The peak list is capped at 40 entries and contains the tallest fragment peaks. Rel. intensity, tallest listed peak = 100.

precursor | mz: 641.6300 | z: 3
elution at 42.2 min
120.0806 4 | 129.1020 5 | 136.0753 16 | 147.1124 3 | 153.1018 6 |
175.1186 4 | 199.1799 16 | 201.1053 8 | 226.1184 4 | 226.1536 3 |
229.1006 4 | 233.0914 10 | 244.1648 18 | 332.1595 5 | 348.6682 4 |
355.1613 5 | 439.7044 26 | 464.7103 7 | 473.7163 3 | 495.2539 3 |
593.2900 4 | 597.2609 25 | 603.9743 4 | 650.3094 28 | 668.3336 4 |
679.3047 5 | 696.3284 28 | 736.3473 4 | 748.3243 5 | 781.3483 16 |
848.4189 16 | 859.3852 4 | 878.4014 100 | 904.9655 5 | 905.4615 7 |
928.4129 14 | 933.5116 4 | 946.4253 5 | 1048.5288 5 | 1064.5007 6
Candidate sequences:
1) PQEGGQVYSVPMGGMMVR 90%
Precursor error: -8.7 ppm
Intensity explained: 69%
Backbone bonds with an ion: 11 of 17
Precursor neutral mass: 1921.868 Da
Fragment annotation: 136.0753 is imm(Y); 175.1186 is y1; 201.1053 is internal PM-CO; 226.1184 is b2; 229.1006 is internal PM; 355.1613 is b3; 439.7044 is y8++; 593.2900 is y5; 597.2609 is b6; 650.3094 is y6; 668.3336 is a7; 679.3047 is b7-NH3; 696.3284 is b7; 781.3483 is y7; 859.3852 is b8; 878.4014 is y8; 928.4129 is b9-H2O; 946.4253 is b9; 1064.5007 is y10

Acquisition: Sample origin: Homo sapiens. Peptides were fragmented with HCD.